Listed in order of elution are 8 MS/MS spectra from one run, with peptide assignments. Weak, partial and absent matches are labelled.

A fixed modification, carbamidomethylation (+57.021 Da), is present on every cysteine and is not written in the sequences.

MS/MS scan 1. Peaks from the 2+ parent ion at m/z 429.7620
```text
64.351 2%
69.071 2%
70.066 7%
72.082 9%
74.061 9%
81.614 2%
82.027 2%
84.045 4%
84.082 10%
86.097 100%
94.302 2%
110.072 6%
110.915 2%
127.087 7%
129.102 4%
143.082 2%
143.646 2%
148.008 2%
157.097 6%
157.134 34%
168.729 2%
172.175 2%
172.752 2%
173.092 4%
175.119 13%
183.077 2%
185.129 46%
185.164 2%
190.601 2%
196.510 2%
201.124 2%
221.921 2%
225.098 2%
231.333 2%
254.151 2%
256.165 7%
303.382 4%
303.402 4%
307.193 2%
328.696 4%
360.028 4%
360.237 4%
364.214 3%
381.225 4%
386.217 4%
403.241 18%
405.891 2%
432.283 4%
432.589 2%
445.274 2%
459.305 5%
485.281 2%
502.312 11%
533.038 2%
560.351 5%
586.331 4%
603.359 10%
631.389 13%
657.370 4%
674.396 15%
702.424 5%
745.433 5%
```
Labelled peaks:
175.12 → y1
403.24 → y3
502.31 → y4
603.36 → y5
674.40 → y6
745.43 → y7
185.13 → b2
256.17 → b3
386.22 → y3-NH3
485.28 → y4-NH3
586.33 → y5-NH3
657.37 → y6-NH3
328.70 → y6-H2O²⁺
364.21 → y7-H2O²⁺
157.13 → a2
129.10 → int(VG-CO)
143.08 → int(AA)
157.10 → int(VG)
173.09 → int(AT)
201.12 → int(TV)
72.08 → imm V
74.06 → imm T
86.10 → imm L/I
Proposed peptide: IAATVGK(carb)R (prob. 0.90)

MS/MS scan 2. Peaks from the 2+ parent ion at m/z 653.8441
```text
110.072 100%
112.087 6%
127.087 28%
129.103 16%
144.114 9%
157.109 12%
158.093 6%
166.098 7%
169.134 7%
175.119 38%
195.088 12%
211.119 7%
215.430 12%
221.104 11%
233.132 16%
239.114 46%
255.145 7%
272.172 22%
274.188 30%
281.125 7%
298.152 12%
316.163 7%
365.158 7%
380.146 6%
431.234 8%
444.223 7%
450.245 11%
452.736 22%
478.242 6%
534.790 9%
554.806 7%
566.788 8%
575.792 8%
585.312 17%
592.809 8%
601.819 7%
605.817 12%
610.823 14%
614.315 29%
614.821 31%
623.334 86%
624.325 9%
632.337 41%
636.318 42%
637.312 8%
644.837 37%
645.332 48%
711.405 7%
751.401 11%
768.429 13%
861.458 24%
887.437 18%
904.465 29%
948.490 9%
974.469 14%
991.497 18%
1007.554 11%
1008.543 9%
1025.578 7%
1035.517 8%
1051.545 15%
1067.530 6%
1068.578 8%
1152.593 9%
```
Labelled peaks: none
Proposed peptide: not identified

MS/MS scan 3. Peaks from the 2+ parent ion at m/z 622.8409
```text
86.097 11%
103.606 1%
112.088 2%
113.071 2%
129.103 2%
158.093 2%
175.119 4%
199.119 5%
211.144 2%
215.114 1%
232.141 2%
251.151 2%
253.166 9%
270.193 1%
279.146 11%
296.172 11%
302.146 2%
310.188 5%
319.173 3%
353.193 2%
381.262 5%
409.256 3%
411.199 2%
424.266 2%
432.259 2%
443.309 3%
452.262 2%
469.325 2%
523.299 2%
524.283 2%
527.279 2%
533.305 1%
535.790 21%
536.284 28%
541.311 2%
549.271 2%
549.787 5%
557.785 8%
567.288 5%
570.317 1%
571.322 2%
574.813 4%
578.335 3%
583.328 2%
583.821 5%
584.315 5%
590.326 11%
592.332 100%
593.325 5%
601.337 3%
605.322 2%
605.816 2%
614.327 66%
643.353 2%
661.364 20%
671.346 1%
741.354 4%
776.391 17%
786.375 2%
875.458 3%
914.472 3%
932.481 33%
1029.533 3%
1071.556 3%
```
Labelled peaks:
175.12 → y1
232.14 → y2
319.17 → y3
432.26 → y4
533.31 → y5
590.33 → y6
661.36 → y7
776.39 → y8
875.46 → y9
932.48 → y10
584.32 → b5
158.09 → y1-NH3
215.11 → y2-NH3
302.15 → y3-NH3
643.35 → y7-H2O
914.47 → y10-H2O
1071.56 → y11-NH3
536.28 → y11-NH3²⁺
296.17 → b2-NH3
353.19 → b3-NH3
452.26 → b4-NH3
567.29 → b5-NH3
129.10 → a1
614.33 → precursor-NH3²⁺
86.10 → imm L/I
112.09 → imm R-NH3
Proposed peptide: (carb)-LRGVDAGTLSGR (prob. 0.90)

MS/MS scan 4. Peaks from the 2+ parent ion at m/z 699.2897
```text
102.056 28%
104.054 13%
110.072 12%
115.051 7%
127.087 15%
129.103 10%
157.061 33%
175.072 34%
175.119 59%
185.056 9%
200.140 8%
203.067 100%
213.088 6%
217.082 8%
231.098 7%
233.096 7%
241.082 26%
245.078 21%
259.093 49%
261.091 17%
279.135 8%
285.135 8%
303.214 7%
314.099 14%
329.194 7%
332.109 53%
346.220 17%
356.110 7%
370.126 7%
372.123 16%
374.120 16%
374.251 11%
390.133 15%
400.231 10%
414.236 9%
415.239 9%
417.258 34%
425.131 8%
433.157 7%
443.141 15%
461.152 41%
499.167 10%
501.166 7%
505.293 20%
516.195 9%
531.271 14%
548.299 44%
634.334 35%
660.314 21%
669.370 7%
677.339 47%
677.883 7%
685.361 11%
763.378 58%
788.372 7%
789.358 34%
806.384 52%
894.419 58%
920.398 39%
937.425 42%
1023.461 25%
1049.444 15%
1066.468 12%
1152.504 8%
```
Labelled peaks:
175.12 → y1
346.22 → y2
417.26 → y3
548.30 → y4
677.34 → y5
806.38 → y6
937.43 → y7
1066.47 → y8
203.07 → b2
332.11 → b3
461.15 → b4
329.19 → y2-NH3
400.23 → y3-NH3
531.27 → y4-NH3
660.31 → y5-NH3
788.37 → y6-H2O
789.36 → y6-NH3
920.40 → y7-NH3
1049.44 → y8-NH3
185.06 → b2-H2O
314.10 → b3-H2O
443.14 → b4-H2O
175.07 → a2
433.16 → a4
217.08 → int(DE-CO)
231.10 → int(EE-CO)
233.10 → int(EM-CO)
241.08 → int(EE-H2O)
245.08 → int(DE)
259.09 → int(EE)
261.09 → int(EM)
356.11 → int(DEE-H2O)
372.12 → int(EEM-H2O)
374.12 → int(DEE)
390.13 → int(EEM)
102.06 → imm E
104.05 → imm M
Proposed peptide: SDEEMEEMAK(carb)R (prob. 0.90)

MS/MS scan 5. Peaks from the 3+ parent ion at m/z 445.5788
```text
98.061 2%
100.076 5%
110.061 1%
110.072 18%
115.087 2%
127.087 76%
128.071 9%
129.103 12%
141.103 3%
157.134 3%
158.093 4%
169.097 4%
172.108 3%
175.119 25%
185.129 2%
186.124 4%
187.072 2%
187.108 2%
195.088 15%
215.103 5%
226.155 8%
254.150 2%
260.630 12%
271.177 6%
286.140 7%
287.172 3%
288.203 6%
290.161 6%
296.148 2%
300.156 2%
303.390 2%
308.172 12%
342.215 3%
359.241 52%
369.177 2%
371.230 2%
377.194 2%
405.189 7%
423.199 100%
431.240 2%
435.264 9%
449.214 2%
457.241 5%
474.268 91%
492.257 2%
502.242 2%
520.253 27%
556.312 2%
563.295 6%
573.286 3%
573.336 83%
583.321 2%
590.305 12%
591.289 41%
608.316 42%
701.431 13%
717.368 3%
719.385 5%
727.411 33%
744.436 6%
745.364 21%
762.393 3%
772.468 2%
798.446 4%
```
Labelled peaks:
175.12 → y1
288.20 → y2
359.24 → y3
474.27 → y4
573.34 → y5
287.17 → y5²⁺
744.44 → y6
195.09 → b2
308.17 → b3
423.20 → b4
520.25 → b5
260.63 → b5²⁺
591.29 → b6
296.15 → b6²⁺
762.39 → b7
158.09 → y1-NH3
271.18 → y2-NH3
342.22 → y3-NH3
457.24 → y4-NH3
556.31 → y5-NH3
727.41 → y6-NH3
798.45 → y7-NH3
290.16 → b3-H2O
405.19 → b4-H2O
502.24 → b5-H2O
745.36 → b7-NH3
492.26 → a5
563.30 → a6
141.10 → int(PA-CO)
157.13 → int(AI-CO)
169.10 → int(PA)
185.13 → int(AI)
187.07 → int(DA)
187.11 → int(VD-CO)
215.10 → int(VD)
286.14 → int(GID)
300.16 → int(DAI)
110.07 → imm H
Proposed peptide: HGIDPAK(carb)VDAIR (prob. 0.90)

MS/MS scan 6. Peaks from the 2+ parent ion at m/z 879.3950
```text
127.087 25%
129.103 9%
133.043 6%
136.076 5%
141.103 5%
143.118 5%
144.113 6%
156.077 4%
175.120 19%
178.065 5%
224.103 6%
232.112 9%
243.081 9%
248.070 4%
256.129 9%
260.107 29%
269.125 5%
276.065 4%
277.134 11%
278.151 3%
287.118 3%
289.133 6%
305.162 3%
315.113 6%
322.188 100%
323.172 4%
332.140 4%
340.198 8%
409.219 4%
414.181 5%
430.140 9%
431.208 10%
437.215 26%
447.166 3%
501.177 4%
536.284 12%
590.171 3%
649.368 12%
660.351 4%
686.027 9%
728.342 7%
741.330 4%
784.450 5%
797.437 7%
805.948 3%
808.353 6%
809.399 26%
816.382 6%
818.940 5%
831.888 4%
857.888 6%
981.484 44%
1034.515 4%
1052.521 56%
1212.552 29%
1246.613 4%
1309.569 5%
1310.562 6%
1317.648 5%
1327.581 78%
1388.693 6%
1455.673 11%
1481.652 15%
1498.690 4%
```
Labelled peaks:
175.12 → y1
322.19 → y2
437.22 → y3
536.28 → y4
649.37 → y5
809.40 → y6
981.48 → y8
1052.52 → y9
1212.55 → y10
1327.58 → y11
1498.69 → y12
260.11 → b2
431.21 → b3
305.16 → y2-NH3
1034.52 → y9-H2O
1309.57 → y11-H2O
1310.56 → y11-NH3
1481.65 → y12-NH3
741.33 → y12-NH3²⁺
414.18 → b3-NH3
232.11 → a2
248.07 → int(DC-CO)
276.07 → int(DC)
332.14 → int(CK(carb))
447.17 → int(CK(carb)D)
133.04 → imm C(cam)
Proposed peptide: VCK(carb)DCATACLVDFR (prob. 0.90)

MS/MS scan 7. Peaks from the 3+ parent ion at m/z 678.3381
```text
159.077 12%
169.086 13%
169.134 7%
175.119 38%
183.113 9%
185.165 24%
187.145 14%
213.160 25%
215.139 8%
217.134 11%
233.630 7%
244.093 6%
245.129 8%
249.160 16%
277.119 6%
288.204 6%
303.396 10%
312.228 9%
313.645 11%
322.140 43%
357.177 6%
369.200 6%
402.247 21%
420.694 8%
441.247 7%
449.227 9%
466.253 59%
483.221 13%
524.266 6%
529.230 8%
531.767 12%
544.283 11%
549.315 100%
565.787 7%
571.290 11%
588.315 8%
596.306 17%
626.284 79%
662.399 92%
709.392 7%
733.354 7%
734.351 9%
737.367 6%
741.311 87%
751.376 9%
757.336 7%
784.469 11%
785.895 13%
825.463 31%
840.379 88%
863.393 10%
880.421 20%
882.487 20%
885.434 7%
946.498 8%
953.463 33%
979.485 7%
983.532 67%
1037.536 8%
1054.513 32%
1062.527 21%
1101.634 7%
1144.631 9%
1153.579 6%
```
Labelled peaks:
175.12 → y1
369.20 → y3
466.25 → y4
233.63 → y4²⁺
626.28 → y5
313.65 → y5²⁺
741.31 → y6
840.38 → y7
420.69 → y7²⁺
953.46 → y8
1054.51 → y9
1153.58 → y10
588.32 → b5
751.38 → b6
880.42 → b7
979.49 → b8
449.23 → y4-NH3
571.29 → b5-NH3
734.35 → b6-NH3
863.39 → b7-NH3
1062.53 → b9-H2O
531.77 → b9-H2O²⁺
185.17 → int(IV-CO)
187.15 → int(TI-CO)
213.16 → int(IV)
215.14 → int(TI)
Proposed peptide: (carb)-FPTAKYEVTIVDCPGHR (prob. 0.40); else FPTAK(carb)YEVTIVDCPGHR (prob. 0.10)
The peaks do not settle the modification site.

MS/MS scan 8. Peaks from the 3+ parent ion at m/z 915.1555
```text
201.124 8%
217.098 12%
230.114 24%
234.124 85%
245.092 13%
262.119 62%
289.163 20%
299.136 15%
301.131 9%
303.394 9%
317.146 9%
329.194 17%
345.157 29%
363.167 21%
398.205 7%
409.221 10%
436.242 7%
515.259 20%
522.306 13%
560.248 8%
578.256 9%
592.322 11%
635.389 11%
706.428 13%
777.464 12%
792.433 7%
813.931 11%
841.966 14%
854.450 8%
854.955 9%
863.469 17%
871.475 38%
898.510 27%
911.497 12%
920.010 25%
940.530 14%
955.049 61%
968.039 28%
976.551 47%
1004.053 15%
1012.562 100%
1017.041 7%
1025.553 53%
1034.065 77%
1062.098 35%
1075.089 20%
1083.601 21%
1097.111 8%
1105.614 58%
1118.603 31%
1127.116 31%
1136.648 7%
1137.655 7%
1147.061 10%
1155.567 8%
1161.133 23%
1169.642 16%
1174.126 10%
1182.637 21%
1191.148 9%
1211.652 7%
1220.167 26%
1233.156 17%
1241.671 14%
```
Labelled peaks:
289.16 → y2
515.26 → y4
871.48 → y7
436.24 → y7²⁺
813.93 → y13²⁺
863.47 → y14²⁺
920.01 → y15²⁺
976.55 → y16²⁺
1034.07 → y17²⁺
1083.60 → y18²⁺
1127.12 → y19²⁺
1191.15 → y20²⁺
1241.67 → y21²⁺
262.12 → b2
363.17 → b3
578.26 → b5
854.45 → y7-NH3
854.96 → y14-NH3²⁺
911.50 → y15-NH3²⁺
968.04 → y16-NH3²⁺
1025.55 → y17-NH3²⁺
1075.09 → y18-NH3²⁺
1118.60 → y19-NH3²⁺
1182.64 → y20-NH3²⁺
1233.16 → y21-NH3²⁺
245.09 → b2-NH3
345.16 → b3-H2O
560.25 → b5-H2O
234.12 → a2
201.12 → int(LS)
230.11 → int(TQ)
299.14 → int(TQS-H2O)
317.15 → int(TQS)
Proposed peptide: NFTQSVDLIVNLK(carb)ELDLSRPENR (prob. 0.65)

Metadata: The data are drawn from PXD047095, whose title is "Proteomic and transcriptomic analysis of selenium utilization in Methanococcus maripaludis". The analysed material came from Methanococcus maripaludis. Conditions of this sample: strain: JJ (DSM 2067); genome: CP026606; material: cells; medium: McSe medium. Proteolytic enzyme: trypsin. Data were collected with HCD fragmentation on Q Exactive.